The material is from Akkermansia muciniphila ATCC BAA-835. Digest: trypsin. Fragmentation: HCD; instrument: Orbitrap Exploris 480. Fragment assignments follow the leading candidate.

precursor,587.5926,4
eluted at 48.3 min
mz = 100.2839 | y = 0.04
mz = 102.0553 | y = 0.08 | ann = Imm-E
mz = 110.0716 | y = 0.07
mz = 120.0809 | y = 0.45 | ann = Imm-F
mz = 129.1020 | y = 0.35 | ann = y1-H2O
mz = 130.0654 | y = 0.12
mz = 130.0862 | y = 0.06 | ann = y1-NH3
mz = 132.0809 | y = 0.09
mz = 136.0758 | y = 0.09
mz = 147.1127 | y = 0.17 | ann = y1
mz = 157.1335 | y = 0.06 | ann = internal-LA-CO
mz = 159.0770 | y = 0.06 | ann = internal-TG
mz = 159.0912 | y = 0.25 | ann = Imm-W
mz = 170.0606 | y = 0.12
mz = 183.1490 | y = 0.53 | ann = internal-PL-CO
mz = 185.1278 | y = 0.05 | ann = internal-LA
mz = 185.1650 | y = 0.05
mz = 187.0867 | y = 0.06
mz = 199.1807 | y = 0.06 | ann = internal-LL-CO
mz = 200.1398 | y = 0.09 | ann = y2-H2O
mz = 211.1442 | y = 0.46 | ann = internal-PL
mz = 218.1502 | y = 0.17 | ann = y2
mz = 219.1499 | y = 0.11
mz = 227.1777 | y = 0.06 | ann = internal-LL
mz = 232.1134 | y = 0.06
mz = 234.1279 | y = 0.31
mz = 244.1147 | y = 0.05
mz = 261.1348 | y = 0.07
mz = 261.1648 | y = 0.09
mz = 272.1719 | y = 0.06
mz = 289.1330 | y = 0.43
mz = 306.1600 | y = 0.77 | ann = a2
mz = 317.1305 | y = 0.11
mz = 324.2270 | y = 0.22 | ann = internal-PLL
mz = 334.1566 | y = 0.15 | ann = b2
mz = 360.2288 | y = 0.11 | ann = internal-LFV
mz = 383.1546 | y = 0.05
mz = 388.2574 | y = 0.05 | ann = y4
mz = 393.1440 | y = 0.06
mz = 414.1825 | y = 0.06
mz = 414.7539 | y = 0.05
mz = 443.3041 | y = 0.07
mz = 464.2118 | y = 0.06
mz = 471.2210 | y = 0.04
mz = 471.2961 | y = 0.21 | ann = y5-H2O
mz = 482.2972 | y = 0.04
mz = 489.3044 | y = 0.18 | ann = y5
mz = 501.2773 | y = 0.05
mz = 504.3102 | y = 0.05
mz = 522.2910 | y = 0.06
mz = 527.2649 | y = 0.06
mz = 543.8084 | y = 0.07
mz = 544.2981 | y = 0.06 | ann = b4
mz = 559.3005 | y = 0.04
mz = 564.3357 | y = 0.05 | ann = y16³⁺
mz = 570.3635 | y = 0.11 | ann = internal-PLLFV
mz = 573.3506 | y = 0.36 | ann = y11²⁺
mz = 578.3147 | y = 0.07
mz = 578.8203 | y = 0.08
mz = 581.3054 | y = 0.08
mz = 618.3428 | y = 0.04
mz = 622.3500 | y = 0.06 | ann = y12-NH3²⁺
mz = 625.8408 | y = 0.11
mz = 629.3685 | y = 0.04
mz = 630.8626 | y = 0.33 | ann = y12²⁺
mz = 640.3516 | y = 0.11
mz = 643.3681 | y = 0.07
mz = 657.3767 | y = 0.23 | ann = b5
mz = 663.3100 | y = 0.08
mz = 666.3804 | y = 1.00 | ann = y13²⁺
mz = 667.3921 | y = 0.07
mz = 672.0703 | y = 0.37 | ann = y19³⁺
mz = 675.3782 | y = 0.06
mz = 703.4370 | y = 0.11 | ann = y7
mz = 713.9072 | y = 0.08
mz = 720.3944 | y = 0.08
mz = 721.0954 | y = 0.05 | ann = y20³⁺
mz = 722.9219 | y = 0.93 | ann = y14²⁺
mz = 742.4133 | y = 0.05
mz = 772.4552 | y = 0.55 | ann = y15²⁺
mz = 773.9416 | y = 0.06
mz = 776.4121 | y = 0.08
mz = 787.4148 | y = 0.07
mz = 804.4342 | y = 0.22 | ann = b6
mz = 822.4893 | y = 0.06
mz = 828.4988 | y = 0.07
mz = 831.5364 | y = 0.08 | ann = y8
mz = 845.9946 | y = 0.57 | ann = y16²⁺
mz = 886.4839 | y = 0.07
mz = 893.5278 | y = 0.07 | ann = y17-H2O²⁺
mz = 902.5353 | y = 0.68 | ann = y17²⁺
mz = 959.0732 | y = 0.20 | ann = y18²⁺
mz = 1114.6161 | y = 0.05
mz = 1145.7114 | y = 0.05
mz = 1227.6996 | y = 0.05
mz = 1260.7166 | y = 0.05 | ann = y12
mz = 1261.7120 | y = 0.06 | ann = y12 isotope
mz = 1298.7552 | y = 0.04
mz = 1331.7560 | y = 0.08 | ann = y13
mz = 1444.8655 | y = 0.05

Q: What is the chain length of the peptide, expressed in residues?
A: Residue count: 21.

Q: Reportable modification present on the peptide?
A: No modifications to list.

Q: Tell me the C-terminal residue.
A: Lysine [K].

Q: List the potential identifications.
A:
#1 WFPLLFVLADGKEKTITGIAK [0.99]

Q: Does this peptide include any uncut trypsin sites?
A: 2, after K12 and K14.

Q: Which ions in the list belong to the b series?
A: b2, b4, b5 and b6.